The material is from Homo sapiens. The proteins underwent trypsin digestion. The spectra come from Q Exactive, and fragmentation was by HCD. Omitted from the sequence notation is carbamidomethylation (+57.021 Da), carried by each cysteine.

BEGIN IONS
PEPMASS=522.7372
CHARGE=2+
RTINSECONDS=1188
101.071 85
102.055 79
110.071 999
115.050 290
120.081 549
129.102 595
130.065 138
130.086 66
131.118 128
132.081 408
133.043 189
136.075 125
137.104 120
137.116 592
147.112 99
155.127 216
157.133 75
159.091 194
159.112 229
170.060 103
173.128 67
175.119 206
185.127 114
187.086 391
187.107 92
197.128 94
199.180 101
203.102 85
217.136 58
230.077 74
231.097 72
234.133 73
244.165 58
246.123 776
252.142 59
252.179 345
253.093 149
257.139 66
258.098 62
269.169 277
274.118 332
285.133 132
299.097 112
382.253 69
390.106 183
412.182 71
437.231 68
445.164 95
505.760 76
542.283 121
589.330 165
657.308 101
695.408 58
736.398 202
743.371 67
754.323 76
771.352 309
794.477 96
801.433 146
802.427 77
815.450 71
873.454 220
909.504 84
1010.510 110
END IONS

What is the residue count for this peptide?
A total of 8 residues.

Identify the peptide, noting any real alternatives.
SWNDCLNK[Label:13C(6)15N(2)] - 0.99

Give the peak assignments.
ion	m/z
y1	155.127
y2	269.169
y3	382.253
y4	542.283
y5	657.308
y6	771.352
b2	274.118
y1-H2O	137.116
y2-NH3	252.142
y6-NH3	754.323
a2	246.123
internal NDC	390.106
Imm-C(cam)	133.043
Imm-W	159.091

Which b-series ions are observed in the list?
b2.

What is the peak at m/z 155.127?
The peak at m/z 155.127 is the ion y1, which here means the last residue (K), charge 1+.